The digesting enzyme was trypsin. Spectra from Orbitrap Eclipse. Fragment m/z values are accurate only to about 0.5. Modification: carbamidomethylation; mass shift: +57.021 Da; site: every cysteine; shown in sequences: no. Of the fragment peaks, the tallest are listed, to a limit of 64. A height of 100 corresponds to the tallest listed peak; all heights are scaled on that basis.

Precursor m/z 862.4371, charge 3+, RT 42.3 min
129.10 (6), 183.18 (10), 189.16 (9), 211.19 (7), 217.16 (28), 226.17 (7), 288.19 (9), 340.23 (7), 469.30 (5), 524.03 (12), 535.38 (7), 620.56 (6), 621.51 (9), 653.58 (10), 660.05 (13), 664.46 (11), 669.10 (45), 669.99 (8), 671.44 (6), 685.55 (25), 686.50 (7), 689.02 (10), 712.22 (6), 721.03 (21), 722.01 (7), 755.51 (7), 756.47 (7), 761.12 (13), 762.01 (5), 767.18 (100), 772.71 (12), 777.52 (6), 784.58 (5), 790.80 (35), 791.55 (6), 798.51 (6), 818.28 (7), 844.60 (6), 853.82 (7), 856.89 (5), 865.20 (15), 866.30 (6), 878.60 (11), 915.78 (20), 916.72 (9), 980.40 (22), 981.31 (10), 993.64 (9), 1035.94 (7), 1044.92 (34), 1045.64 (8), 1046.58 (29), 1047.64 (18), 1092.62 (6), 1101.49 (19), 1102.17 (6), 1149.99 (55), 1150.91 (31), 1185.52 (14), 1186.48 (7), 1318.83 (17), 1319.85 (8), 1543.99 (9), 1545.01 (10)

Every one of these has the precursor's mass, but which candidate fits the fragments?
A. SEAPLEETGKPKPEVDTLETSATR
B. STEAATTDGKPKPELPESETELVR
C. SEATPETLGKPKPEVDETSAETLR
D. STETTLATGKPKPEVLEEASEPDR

A, which is SEAPLEETGKPKPEVDTLETSATR. Counting the matched b and y ions gives 21 for A, 3 for B, 8 for C and 6 for D.

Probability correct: 99%
Identified fragments: 189.16 -> a2 | 217.16 -> b2 | 288.19 -> b3 | 535.38 -> y5 | 660.05 -> y12 2+ | 664.46 -> y6 | 756.47 -> b7 | 767.18 -> y21 3+ | 772.71 -> y14 2+ | 777.52 -> y7 | 790.80 -> y22 3+ | 865.20 -> y16 2+ | 878.60 -> y8 | 915.78 -> y17 2+ | 980.40 -> y18 2+ | 993.64 -> y9 | 1044.92 -> y19 2+ | 1092.62 -> y10 | 1101.49 -> y20 2+ | 1149.99 -> y21 2+ | 1185.52 -> y22 2+ | 1318.83 -> y12 | 1319.85 -> y12 iso1 | 1543.99 -> y14 | 1545.01 -> y14 iso1